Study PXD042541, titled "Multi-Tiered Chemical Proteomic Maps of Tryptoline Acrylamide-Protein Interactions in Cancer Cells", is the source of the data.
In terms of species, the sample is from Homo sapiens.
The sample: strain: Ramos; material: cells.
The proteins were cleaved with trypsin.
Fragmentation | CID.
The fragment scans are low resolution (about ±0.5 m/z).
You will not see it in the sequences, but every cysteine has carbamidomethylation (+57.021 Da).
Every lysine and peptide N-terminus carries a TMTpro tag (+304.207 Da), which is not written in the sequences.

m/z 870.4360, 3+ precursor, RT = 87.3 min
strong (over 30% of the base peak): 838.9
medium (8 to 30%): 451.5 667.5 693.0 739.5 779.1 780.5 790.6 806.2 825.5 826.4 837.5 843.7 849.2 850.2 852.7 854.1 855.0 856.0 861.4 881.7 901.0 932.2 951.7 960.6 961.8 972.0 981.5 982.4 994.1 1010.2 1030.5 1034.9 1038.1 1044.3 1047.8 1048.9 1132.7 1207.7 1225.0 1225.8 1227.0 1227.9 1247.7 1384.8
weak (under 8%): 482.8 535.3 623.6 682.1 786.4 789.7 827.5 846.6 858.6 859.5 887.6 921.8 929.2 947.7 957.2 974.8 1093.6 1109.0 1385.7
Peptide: ACMLTTATAHDGDVNVISWSR
Confidence: 99%
Other candidates: nothing close
Modifications: only the fixed ones; Formula: C104[13C]7H178N30[15N]2O36S2; Calculated monoisotopic mass: 2608.2698 Da; Explained intensity: 33%; Bonds covered: 12 of 20; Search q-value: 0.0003; Protein: Glutamate-rich WD repeat-containing protein 1 (GRWD1, Q9BQ67); Location: 298-318; Organism: Homo sapiens; Residues whose order the peaks leave open: A1-M3, T6-A7, T8-A9, G12-D13, S18-R21
Marked peaks: y4 (535.3); b3 (667.5); b10 2+ (682.1); y12 2+ (693.0); b11 2+ (739.5); y14 2+ (779.1); b4 (780.5); b13 2+ (825.5); y7 (861.4); b5 (881.7); b15 2+ (932.2); y8 (960.6); y18 2+ (972.0); b16 2+ (981.5); y10 (1132.7); b9-H2O (1207.7); b9 (1225.8); y11 (1247.7); y12 (1384.8); y12 isotope (1385.7)